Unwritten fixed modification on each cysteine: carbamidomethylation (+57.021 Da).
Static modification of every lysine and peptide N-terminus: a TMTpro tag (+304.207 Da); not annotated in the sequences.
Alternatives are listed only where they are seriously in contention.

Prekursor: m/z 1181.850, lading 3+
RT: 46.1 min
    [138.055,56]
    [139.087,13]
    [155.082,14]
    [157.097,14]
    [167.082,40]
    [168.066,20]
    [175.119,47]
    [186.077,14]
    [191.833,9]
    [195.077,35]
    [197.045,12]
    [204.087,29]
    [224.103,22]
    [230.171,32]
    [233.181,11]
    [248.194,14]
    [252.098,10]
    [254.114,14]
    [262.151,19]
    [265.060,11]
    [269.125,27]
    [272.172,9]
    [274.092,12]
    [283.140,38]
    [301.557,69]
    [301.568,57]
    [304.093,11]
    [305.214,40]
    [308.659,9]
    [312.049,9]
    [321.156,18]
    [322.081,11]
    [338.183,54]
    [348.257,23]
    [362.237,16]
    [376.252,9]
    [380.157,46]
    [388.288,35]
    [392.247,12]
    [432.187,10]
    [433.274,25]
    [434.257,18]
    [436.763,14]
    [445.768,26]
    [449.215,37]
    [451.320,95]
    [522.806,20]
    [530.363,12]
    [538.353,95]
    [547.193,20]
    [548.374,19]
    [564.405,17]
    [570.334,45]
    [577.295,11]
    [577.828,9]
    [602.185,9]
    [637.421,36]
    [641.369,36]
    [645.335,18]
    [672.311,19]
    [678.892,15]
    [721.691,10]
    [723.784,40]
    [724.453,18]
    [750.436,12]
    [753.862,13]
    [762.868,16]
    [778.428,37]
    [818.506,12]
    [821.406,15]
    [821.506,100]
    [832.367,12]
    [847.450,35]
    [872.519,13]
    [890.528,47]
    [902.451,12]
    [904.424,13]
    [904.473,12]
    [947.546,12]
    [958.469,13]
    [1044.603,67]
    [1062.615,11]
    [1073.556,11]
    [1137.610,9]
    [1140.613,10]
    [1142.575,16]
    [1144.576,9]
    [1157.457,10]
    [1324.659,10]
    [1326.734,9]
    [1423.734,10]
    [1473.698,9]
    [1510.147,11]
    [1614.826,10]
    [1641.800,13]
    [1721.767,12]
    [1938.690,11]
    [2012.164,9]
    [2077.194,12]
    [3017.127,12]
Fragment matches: 451.320 = y_1 +K; 538.353 = y_2 +S; 637.421 = y_3 +V; 724.453 = y_4 +S; 821.506 = y_5 +P; 1142.575 = y_8 +PGS(+79.97); 362.237 = b_1 +G; 433.274 = b_2 +A; 570.334 = b_3 +H; 641.369 = b_4 +A; 778.428 = b_5 +H; 890.528 = y_6-H3PO4; 445.768 = y_6-H3PO4++; 947.546 = y_7-H3PO4; 1044.603 = y_8-H3PO4; 522.806 = y_8-H3PO4++; 1326.734 = y_11-H3PO4; 847.450 = b_6-H3PO4; 904.473 = b_7-H3PO4; 750.436 = a_5; 283.140 = internal-PGQ; 322.081 = internal-S(+79.97)GP; 547.193 = internal-PS(+79.97)PGQ; 305.214 = tag ion
Likeliest peptide: GAHAHS(+79.97)GPTS(+79.97)AGSSSVPS(+79.97)PGQPGS(+79.97)PSVSK
Certainty: 30%
Runners-up: GAHAHS(+79.97)GPT(+79.97)SAGSSSVPS(+79.97)PGQPGS(+79.97)PSVSK 15%; GAHAHS(+79.97)GPTS(+79.97)AGS(+79.97)SSVPSPGQPGS(+79.97)PSVSK 5%; GAHAHSGPT(+79.97)S(+79.97)AGSSSVPS(+79.97)PGQPGS(+79.97)PSVSK 5%; anything else 45%
Localization is not certain.

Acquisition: Sample source (organism): Mus musculus. Sample conditions: material: brain. The peptides come from proteins digested with trypsin. How were the spectra acquired? On Q Exactive HF, using HCD.